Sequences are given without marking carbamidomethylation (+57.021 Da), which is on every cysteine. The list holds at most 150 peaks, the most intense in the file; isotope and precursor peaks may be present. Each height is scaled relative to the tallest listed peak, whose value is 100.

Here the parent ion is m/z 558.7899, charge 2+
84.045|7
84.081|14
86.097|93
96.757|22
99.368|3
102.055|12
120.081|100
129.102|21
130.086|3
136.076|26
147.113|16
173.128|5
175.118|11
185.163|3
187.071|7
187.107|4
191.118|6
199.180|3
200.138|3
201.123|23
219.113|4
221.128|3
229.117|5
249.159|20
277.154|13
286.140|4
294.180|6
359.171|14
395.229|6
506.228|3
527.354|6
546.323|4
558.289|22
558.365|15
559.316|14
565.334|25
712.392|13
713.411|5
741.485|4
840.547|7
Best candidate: EGAFFGLTFK
Reliability: 0.99
Also possible: none
Chemical formula: C55H77N11O14
Matched intensity: 58%
Bonds covered: 5 of 9
Observed mass: 1115.565 Da
Labelled peaks: 84.045 = imm E-H2O | 84.081 = imm K-NH3 | 86.097 = imm L/I | 102.055 = a1 | 120.081 = imm F | 129.102 = y1-H2O | 130.086 = y1-NH3 | 147.113 = y1 | 187.071 = b2 | 191.118 = int. AF-CO | 219.113 = int. AF | 277.154 = y2-NH3 | 294.180 = y2 | 395.229 = y3 | 565.334 = y5

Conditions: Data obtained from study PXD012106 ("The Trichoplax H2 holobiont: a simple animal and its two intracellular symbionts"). The sample originates from Trichoplax sp. H2. Sample details: material: whole animals. The digest was prepared with trypsin. MS instrument: Q Exactive | fragmentation: HCD.